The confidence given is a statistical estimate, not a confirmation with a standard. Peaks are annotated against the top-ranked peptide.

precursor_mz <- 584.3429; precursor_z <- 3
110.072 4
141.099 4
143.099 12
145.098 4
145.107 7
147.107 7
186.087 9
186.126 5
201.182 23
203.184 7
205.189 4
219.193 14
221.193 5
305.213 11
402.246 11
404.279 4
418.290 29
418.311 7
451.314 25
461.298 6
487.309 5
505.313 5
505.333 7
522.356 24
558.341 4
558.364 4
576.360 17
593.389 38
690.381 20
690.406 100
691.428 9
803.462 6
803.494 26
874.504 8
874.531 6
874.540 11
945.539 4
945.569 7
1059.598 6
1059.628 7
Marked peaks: y1 451.314; y2 522.356; y3 593.389; b1 418.290; b2 505.333; b3 576.360; b4 690.406; b5 803.494; b6 874.531; b7 945.569; b8 1059.598; b2-H2O 487.309; b3-H2O 558.364; internal AN 186.087; whole tag 305.213
Likeliest peptide: (+304.21)-ISANIAANVAAK(+304.21) (confidence 99%)
Elemental formula: C63[13C]14H135N21[15N]2O22
Calculated monoisotopic mass: 1750.0562 Da
Intensity explained: 61%
Backbone bonds with an ion: 11 of 11
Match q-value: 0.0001

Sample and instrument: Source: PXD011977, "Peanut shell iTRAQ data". Sample origin: Arachis hypogaea. Conditions of this sample: run type: fraction series; material: shell; extract: high-pH reversed-phase peptide fraction; itraq channels: mixed treatment conditions. The protease used was trypsin. For these measurements the instrument was TripleTOF 5600.